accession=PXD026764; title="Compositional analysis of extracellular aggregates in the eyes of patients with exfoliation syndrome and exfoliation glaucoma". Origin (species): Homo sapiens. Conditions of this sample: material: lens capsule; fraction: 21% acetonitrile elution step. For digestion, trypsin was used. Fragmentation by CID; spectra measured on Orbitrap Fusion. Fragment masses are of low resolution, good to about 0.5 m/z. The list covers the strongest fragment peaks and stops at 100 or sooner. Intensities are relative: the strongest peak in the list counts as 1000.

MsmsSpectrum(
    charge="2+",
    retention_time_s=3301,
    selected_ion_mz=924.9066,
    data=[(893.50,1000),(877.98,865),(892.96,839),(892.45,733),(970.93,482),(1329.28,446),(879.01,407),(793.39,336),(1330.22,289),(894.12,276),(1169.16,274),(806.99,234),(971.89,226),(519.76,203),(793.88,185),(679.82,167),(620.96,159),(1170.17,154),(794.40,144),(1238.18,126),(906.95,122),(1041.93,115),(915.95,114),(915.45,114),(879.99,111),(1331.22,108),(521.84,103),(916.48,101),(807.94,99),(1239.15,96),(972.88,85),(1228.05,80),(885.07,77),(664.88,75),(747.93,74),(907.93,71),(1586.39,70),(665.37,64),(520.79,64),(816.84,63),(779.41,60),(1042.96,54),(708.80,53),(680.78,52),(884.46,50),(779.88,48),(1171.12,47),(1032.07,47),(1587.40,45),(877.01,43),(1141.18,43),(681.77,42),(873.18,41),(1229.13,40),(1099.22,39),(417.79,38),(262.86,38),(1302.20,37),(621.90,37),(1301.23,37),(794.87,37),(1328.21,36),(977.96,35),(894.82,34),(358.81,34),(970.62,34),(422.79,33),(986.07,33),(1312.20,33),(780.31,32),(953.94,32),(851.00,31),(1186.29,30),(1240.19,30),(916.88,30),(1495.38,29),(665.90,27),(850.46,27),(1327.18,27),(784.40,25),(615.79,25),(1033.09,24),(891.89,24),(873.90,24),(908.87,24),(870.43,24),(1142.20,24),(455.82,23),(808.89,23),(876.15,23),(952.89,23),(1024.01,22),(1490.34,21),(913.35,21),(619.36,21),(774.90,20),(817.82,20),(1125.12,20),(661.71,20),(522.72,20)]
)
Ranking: {"[+229.1629]-EYVWAPGHC[+57.0215]PC[+57.0215]P[+15.9949]M": "possible", "[+229.1629]-EYVWAPGHC[+57.0215]PC[+57.0215]PM[+15.9949]": "possible"}
The fragments leave the site open.
Protein match: ADAMTS-like protein 5 (ADAMTSL5, Q6ZMM2)
Residues: 417-429
Species: Homo sapiens
Fragment ions under the best match:
* 262.86 = y2
* 358.81 = b1
* 422.79 = y3
* 519.76 = y4
* 520.79 = y4 13C
* 521.84 = b2
* 522.72 = b2 13C
* 620.96 = b3
* 621.90 = b3 13C
* 661.71 = y5-H2O
* 679.82 = y5
* 680.78 = y5 13C
* 793.39 = b11++
* 806.99 = b4
* 807.94 = b4 13C
* 816.84 = y6
* 817.82 = y6 13C
* 873.90 = y7
* 877.98 = b5
* 879.01 = b5 13C
* 915.45 = prec-H2O++
* 970.93 = y8
* 971.89 = y8 13C
* 1024.01 = y9-H2O
* 1032.07 = b7
* 1033.09 = b7 13C
* 1041.93 = y9
* 1042.96 = y9 13C
* 1141.18 = a8
* 1169.16 = b8
* 1170.17 = b8 13C
* 1228.05 = y10
* 1229.13 = y10 13C
* 1301.23 = a9
* 1327.18 = y11
* 1329.28 = b9
* 1330.22 = b9 13C
* 1490.34 = y12
* 1586.39 = b11
* 1587.40 = b11 13C